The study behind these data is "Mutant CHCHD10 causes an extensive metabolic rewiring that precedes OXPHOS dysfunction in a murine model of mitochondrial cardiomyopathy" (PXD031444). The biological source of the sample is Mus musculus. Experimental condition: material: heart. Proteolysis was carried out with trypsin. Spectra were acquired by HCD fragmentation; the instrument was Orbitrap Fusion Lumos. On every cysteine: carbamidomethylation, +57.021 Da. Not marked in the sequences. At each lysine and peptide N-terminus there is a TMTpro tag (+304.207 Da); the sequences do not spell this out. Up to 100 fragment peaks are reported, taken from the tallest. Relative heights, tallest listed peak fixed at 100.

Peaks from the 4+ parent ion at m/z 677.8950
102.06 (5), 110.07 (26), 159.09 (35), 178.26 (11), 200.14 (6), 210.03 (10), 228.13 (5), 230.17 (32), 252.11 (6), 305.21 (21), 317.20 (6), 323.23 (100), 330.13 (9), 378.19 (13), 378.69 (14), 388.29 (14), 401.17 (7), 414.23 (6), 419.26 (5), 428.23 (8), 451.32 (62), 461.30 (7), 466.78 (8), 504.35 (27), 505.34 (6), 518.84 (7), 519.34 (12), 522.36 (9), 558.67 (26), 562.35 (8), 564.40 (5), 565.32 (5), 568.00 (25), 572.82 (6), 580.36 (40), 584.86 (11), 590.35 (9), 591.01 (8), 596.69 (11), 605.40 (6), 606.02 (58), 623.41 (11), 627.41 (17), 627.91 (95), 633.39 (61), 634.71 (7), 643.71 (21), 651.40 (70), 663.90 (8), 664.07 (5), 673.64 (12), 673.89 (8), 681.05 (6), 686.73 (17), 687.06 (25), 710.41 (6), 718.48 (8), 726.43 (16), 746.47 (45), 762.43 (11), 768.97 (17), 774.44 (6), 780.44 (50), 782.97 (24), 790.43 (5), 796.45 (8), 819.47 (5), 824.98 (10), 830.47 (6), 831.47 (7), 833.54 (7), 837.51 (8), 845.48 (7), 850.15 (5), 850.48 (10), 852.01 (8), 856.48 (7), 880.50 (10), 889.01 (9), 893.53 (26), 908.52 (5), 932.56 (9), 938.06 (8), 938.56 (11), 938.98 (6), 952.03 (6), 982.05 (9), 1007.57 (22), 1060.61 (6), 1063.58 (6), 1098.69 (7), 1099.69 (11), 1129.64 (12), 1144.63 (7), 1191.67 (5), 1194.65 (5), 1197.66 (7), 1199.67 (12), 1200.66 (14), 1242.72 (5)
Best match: AKELWQSIHNLEAEK (0.99)
Modified residues: only the fixed ones | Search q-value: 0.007 | Measured neutral mass: 2707.551 Da | Residues the ladder does not order: A1-S7
Fragment ions: 102.06 imm(E), 110.07 imm(H), 159.09 imm(W), 200.14 internal NL-CO, 228.13 internal NL, 252.11 internal HN, 305.21 whole tag, 317.20 y3-H2O++, 330.13 internal EAE, 428.23 internal LWQ, 451.32 y1, 562.35 y2-H2O, 568.00 b9+++, 572.82 y7++, 580.36 y2, 606.02 b10+++, 633.39 y3-H2O, 643.71 b11+++, 651.40 y3, 673.64 prec-NH3++++, 673.89 prec-NH3++++ iso1, 686.73 b12+++, 687.06 b12+++ iso1, 710.41 b13+++, 726.43 b7++, 762.43 y4-H2O, 780.44 y4, 782.97 b8++, 893.53 y5, 908.52 b10++, 1007.57 y6, 1129.64 b14++, 1144.63 y7